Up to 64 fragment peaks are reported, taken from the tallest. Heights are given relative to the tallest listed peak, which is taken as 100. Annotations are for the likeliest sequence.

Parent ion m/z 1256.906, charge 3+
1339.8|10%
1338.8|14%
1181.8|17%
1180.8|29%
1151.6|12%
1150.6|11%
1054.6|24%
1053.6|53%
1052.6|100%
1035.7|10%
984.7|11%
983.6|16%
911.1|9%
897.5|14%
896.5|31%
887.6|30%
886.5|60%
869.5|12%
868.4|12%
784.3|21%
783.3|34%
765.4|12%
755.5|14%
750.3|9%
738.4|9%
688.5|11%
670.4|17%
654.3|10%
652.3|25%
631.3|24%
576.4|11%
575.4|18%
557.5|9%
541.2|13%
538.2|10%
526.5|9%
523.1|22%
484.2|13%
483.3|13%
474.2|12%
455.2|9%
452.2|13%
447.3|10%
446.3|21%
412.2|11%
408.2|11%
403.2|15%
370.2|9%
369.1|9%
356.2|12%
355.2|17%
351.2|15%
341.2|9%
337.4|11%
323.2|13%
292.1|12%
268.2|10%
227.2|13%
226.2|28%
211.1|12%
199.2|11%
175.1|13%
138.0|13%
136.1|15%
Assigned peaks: none
Best match: no reliable match
Neutral mass: 3767.696 Da

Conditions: The analysed material came from Mus musculus. What were the spectra measured on? Orbitrap Fusion Lumos. Fragment masses are of low resolution, good to about 0.5 m/z.